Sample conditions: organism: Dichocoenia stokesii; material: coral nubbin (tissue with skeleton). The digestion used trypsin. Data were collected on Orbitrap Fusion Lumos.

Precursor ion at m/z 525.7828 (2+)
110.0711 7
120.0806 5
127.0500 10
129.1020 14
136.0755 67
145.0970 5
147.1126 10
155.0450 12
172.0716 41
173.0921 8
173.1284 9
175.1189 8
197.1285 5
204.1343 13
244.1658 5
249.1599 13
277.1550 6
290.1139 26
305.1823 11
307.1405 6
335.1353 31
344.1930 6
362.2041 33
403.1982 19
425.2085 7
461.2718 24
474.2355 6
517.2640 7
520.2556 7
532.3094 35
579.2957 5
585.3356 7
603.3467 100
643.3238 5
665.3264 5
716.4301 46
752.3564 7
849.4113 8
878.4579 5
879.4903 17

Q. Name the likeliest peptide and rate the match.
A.
  GNYLAAVGTGK [0.99]

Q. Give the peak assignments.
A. 129.1020 y1-H2O, 136.0755 imm(Y), 147.1126 y1, 155.0450 b2-NH3, 172.0716 b2, 204.1343 y2, 249.1599 internal YL-CO, 277.1550 internal YL, 305.1823 y3, 307.1405 a3, 335.1353 b3, 344.1930 y4-H2O, 362.2041 y4, 461.2718 y5, 517.2640 prec-NH3++, 532.3094 y6, 585.3356 y7-H2O, 603.3467 y7, 716.4301 y8, 879.4903 y9

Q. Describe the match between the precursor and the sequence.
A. The theoretical value, m/z 525.7826, yields a relative error of +0.5 ppm.

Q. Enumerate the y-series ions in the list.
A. y1, y2, y3, y4, y5, y6, y7, y8 and y9.